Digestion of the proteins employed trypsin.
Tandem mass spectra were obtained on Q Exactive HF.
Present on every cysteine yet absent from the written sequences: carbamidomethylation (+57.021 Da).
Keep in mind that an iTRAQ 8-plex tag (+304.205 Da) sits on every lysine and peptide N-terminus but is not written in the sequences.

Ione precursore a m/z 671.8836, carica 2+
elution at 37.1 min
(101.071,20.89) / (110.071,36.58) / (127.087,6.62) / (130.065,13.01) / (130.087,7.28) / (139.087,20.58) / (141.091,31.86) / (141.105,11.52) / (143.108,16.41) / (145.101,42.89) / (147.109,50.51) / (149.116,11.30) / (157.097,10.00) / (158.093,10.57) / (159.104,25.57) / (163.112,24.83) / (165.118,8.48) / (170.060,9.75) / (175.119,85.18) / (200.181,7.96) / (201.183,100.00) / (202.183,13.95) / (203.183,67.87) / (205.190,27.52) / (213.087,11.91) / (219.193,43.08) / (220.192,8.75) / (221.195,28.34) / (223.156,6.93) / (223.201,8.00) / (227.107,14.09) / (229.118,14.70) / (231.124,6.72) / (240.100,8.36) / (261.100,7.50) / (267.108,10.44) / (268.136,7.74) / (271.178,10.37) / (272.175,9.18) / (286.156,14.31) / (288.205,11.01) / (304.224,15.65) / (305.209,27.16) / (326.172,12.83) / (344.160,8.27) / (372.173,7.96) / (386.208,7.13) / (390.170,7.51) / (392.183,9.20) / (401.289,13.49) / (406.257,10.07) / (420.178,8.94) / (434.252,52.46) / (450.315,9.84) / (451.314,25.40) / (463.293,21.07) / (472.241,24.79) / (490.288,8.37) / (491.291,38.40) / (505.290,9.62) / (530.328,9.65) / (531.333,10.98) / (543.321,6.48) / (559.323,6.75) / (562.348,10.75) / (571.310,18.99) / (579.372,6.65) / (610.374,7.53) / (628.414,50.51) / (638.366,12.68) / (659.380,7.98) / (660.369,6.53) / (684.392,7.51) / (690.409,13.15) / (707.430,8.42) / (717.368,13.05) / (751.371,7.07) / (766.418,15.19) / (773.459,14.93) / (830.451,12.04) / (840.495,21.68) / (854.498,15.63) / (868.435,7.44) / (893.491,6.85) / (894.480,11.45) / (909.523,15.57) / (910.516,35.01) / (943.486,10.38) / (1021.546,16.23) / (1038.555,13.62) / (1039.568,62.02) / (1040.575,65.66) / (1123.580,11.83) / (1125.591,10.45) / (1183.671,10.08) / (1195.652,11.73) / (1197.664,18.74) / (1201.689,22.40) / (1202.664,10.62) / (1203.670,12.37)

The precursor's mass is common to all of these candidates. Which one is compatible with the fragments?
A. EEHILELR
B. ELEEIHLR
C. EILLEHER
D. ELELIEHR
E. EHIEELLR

E
b and y ions matched: 5 for A, 4 for B, 3 for C, 3 for D and 9 for E.

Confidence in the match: secure
Fragment ions:
  110.071 imm H
  158.093 y1-NH3
  175.119 y1
  271.178 y2-NH3
  288.205 y2
  401.289 y3
  406.257 a1
  434.252 b1
  530.328 y4
  543.321 a2
  571.310 b2
  659.380 y5
  684.392 b3
  909.523 y7